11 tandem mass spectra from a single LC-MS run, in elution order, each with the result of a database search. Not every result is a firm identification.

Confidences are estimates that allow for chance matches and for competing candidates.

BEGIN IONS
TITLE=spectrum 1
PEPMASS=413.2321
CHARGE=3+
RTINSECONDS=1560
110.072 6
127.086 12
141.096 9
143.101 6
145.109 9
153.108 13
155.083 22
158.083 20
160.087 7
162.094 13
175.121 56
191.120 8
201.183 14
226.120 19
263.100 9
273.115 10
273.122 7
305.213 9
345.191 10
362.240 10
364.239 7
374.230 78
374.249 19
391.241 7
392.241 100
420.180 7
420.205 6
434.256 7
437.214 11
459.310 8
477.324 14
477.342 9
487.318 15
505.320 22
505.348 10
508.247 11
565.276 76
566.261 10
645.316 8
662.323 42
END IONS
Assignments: 127.086 is int(PG-CO), 155.083 is int(PG), 175.121 is y1, 226.120 is int(APG), 263.100 is int(FD), 273.122 is y2-NH3, 305.213 is cleaved tag, 392.241 is b1, 420.180 is y3-NH3, 437.214 is y3, 477.342 is a2, 487.318 is b2-H2O, 505.320 is b2, 508.247 is y4, 565.276 is y5, 662.323 is y6
Ranking:
  (+304.21)-SIAPGAFDR, very high, 99%
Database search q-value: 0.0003
Species: Felis catus

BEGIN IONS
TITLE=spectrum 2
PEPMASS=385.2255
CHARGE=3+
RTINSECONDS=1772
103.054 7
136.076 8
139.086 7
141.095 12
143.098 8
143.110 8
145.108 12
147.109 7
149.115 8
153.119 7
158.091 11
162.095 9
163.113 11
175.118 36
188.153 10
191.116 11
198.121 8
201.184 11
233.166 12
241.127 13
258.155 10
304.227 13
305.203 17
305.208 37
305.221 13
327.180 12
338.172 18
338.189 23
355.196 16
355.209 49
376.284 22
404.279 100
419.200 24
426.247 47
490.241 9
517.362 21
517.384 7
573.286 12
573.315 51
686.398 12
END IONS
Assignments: 158.091 is y1-NH3, 175.118 is y1, 258.155 is y2-CH4SO, 355.209 is y3-CH4SO, 376.284 is a1, 404.279 is b1, 419.200 is y3, 426.247 is y4-CH4SO, 490.241 is y4, 517.362 is b2, 573.315 is y5-CH4SO, 686.398 is y6-CH4SO
Ranking:
  (+304.21)-VLFAPM(+15.99)R, very high, 99%
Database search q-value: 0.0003

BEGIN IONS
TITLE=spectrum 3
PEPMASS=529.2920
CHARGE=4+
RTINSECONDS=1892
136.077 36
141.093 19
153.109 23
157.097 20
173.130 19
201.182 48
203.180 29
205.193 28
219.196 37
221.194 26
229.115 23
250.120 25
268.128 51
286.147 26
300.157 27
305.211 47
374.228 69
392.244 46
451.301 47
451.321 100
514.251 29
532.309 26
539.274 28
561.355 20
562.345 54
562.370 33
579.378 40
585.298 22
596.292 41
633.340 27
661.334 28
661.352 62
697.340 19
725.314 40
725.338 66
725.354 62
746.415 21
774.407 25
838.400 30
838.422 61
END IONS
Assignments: 305.211 is cleaved tag, 392.244 is b1, 451.321 is y1, 539.274 is b2, 562.345 is y2-NH3, 579.378 is y2, 596.292 is b3, 697.340 is a4, 725.338 is b4, 838.422 is b5
Ranking:
  (+304.21)-SM(+15.99)GELPSTVEALQK(+304.21), very high, 99%
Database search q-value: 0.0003
Species: Felis catus

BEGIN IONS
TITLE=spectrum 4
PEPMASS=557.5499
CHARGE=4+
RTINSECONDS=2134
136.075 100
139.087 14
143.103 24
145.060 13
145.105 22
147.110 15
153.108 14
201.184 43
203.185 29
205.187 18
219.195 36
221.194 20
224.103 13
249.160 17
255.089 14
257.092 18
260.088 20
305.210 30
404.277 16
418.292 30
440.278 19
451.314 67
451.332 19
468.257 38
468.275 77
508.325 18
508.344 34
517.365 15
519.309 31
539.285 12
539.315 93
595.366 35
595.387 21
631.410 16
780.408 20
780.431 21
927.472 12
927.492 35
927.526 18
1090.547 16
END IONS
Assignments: 136.075 is immonium Y, 145.060 is int(SG), 260.088 is int(SGD), 305.210 is cleaved tag, 440.278 is a1, 451.314 is y1, 468.257 is y7-H2O²⁺, 468.275 is b1, 508.344 is y2, 539.315 is b2, 595.366 is y3, 780.408 is b5, 927.492 is b6, 1090.547 is b7
Ranking:
  (+304.21)-YAPSGFYIASGDVSGK(+304.21), very high, 99%
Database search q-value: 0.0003
Species: Felis catus

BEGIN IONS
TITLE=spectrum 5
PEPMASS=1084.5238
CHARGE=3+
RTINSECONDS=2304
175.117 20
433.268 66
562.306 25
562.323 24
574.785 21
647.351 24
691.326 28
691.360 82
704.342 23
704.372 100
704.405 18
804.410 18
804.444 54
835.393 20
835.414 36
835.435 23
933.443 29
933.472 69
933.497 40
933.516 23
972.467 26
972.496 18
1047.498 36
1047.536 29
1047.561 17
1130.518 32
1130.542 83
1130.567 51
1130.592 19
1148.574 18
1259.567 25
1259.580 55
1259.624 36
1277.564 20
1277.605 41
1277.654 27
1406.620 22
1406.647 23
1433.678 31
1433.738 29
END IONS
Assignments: 175.117 is y1, 433.268 is b1, 562.306 is b2, 647.351 is y5, 691.360 is b3, 704.372 is y6, 804.444 is b4, 835.414 is y7, 933.472 is b5, 972.467 is y8, 1047.536 is b6, 1130.542 is y10, 1130.567 is b7-H2O, 1148.574 is b7, 1259.580 is y11, 1259.624 is b8-H2O, 1277.605 is b8, 1406.647 is y12, 1433.678 is b10
Ranking:
  (+304.21)-QEELENTEVGVQGGAFEGTHMGPFVER, very high, 99%
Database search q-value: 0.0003
Species: Felis catus

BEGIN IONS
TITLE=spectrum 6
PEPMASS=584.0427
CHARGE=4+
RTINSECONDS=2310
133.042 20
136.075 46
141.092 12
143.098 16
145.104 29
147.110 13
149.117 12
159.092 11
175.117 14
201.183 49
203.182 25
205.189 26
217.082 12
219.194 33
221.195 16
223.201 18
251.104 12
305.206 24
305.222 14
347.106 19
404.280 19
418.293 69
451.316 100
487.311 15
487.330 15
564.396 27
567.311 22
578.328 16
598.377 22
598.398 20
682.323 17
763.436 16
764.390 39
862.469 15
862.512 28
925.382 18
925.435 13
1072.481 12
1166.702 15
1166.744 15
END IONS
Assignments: 133.042 is immonium C(cam), 136.075 is immonium Y, 418.293 is b1, 451.316 is y1, 578.328 is b2, 598.377 is y2, 764.390 is b4
Ranking:
  (+304.21)-LC(+57.02)ADYSENTFTEFK(+304.21), high, 90%
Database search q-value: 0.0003
Species: Felis catus

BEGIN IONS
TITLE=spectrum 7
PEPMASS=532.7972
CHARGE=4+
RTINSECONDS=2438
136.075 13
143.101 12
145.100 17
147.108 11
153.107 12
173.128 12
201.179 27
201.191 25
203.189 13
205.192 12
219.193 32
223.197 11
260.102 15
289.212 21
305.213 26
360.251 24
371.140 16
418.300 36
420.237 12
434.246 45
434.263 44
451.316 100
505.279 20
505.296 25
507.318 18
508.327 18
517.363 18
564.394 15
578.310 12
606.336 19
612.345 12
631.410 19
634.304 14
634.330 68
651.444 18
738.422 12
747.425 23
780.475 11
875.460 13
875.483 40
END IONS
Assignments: 305.213 is cleaved tag, 434.263 is b1, 451.316 is y1, 505.296 is b2, 564.394 is y2, 606.336 is a3, 634.330 is b3, 651.444 is y3, 747.425 is b4, 780.475 is y4, 875.483 is b5
Ranking:
  (+304.21)-EAELQMQLTESLK(+304.21), very high, 99%
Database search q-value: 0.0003
Species: Felis catus

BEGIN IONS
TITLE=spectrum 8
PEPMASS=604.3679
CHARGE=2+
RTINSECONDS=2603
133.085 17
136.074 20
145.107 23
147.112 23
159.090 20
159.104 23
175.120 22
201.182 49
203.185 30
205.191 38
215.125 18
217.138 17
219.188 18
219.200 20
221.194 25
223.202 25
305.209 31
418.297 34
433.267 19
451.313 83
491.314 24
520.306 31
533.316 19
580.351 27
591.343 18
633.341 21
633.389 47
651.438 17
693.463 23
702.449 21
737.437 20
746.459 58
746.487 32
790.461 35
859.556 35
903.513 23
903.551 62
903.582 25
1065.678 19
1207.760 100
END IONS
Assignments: 175.120 is y1, 418.297 is b1, 702.449 is b4, 790.461 is y7
Ranking:
  (+304.21)-LANVLFAR, low, 60%
  another sequence or form, low, 40%

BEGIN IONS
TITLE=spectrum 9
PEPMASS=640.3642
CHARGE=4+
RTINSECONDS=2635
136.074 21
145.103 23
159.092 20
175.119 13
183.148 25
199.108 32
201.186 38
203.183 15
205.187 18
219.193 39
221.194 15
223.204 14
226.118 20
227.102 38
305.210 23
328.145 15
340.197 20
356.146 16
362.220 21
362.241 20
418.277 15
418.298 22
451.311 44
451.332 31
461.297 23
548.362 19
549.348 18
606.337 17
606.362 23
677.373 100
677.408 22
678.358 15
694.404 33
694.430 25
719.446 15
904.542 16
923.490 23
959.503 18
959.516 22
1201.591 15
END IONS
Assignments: 159.092 is immonium W, 305.210 is cleaved tag, 362.241 is b1, 451.311 is y1, 461.297 is b2, 677.373 is b4, 694.430 is y3, 904.542 is y5, 959.503 is b7
Ranking:
  (+304.21)-GVTDPQGAATPELLPLGWK(+304.21), high, 90%
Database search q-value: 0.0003
Species: Felis catus

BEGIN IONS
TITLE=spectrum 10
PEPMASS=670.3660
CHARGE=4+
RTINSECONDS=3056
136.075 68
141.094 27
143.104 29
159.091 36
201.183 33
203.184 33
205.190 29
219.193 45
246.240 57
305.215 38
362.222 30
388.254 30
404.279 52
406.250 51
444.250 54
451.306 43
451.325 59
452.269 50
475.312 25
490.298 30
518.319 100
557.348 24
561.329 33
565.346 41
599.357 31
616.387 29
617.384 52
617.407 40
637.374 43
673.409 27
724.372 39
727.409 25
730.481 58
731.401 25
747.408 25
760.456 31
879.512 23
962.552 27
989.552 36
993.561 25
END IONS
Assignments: 136.075 is immonium Y, 159.091 is immonium W, 404.279 is b1, 451.325 is y1, 518.319 is b2, 617.384 is b3, 730.481 is b4, 962.552 is b6-H2O, 993.561 is y5
Ranking:
  (+304.21)-VNVLYSTPAC(+57.02)YLWELNK(+304.21), high, 90%
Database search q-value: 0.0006
Species: Felis catus

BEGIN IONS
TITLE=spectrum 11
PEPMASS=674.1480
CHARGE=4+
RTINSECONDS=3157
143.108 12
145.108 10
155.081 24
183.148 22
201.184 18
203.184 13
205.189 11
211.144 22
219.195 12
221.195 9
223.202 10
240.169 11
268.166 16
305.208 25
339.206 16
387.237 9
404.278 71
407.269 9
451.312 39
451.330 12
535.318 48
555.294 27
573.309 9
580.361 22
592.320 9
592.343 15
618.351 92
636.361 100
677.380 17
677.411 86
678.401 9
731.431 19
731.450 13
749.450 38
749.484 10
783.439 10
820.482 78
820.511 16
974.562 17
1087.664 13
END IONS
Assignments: 155.081 is int(PG), 183.148 is int(PL-CO), 211.144 is int(PL), 268.166 is int(PGL), 339.206 is y3²⁺, 387.237 is y4-NH3²⁺, 404.278 is b1, 451.312 is y1, 535.318 is b2, 580.361 is y2, 618.351 is b3-H2O, 636.361 is b3, 677.411 is y3, 731.450 is b4-H2O, 749.450 is b4, 820.482 is b5, 974.562 is b7, 1087.664 is b8
Ranking:
  (+304.21)-VMTIAPGLFGTPLLTSLPEK(+304.21), very high, 99%
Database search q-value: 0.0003
Species: Felis catus

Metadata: Origin (species): Felis catus. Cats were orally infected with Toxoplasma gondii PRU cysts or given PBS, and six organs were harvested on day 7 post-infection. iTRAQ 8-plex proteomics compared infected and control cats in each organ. Sample conditions: time: 7 days post-infection. Protease used: trypsin. The peptides were measured on TripleTOF 5600.